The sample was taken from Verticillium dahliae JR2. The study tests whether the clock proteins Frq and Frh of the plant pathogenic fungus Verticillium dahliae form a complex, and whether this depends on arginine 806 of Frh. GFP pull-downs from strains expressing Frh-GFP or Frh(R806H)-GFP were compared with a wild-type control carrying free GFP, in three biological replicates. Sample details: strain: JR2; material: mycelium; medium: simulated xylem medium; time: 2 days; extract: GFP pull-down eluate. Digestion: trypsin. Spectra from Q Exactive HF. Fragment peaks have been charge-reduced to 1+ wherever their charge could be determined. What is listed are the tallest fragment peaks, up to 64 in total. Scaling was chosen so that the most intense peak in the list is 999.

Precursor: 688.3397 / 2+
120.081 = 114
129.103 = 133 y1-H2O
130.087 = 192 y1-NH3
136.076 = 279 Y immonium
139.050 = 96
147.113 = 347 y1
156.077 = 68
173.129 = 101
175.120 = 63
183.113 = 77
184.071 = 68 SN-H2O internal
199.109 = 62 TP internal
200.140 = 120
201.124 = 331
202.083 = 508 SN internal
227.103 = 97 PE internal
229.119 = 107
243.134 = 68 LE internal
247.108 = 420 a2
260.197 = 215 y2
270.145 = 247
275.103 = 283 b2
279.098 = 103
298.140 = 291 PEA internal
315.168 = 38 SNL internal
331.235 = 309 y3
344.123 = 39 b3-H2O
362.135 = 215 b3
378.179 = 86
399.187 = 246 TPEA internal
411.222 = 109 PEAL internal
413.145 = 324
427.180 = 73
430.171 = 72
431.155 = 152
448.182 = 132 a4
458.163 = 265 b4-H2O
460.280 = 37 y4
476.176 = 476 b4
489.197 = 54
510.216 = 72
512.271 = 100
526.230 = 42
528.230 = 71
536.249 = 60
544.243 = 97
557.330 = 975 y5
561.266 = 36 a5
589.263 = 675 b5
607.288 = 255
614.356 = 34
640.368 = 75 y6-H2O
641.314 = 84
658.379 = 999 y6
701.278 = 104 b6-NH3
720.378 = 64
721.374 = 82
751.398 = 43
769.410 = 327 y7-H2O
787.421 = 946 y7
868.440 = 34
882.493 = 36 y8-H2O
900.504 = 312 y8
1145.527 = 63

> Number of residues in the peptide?
Number of residues: 12.

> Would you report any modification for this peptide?
Yes, list cyclisation to pyroglutamate on the N-terminus.

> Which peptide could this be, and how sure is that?
(-17.03)-QYSNLETPEALK
P(correct): 0.99
Not ruled out: none

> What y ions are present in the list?
y1, y2, y3, y4, y5, y6, y7 and y8.

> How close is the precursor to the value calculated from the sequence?
The computed m/z is 688.3406; the error is therefore -1.4 ppm.

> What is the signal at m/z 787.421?
m/z 787.421 = y7; the last 7 residues (ETPEALK), charge 1+.